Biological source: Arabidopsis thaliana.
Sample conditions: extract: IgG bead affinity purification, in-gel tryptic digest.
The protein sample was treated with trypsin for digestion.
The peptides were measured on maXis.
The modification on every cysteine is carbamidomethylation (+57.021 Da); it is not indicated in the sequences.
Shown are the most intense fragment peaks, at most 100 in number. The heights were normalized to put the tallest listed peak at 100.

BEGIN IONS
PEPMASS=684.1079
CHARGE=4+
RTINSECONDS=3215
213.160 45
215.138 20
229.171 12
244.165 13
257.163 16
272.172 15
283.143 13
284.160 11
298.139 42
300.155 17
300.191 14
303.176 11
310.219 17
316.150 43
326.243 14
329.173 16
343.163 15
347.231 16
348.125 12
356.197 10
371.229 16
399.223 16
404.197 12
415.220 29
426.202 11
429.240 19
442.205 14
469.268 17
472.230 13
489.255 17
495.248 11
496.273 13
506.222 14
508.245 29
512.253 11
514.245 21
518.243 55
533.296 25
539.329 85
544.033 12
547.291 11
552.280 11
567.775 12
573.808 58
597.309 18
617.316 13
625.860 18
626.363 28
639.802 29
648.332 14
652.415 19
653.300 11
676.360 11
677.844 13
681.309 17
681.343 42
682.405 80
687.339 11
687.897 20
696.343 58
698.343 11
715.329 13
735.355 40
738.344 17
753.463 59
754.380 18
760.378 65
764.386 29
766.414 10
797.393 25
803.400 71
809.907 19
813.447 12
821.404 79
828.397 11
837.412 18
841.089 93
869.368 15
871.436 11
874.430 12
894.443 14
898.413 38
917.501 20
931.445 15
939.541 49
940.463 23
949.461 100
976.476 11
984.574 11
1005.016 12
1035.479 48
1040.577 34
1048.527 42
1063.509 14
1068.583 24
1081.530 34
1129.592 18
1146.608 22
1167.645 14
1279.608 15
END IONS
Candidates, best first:
1) IVLEGVDKFNNLIGSVHYSDGETVK (prob. 0.99)
Molecular formula: C122H193N31O40 | Calculated mass: 2732.4021 Da | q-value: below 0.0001 | Stretches of unproven order: I1-V2, G5-K8, F9-N10, N11-L12, G14-S15, T23-K25
Ions assigned: 347.231 = y3; 533.296 = y5; 648.332 = y6; 735.355 = y7; 898.413 = y8; 1035.479 = y9; 518.243 = y9(2+); 567.775 = y10(2+); 639.802 = y12(2+); 696.343 = y13(2+); 809.907 = y15(2+); 940.463 = y17(2+); 760.378 = y21(3+); 803.400 = y22(3+); 841.089 = y23(3+); 213.160 = b2; 326.243 = b3; 1129.592 = b21(2+); 316.150 = y6-NH3(2+); 687.339 = y13-H2O(2+); 931.445 = y17-H2O(2+); 300.155 = internal LEG; 371.229 = internal LIGS; 399.223 = internal VLEG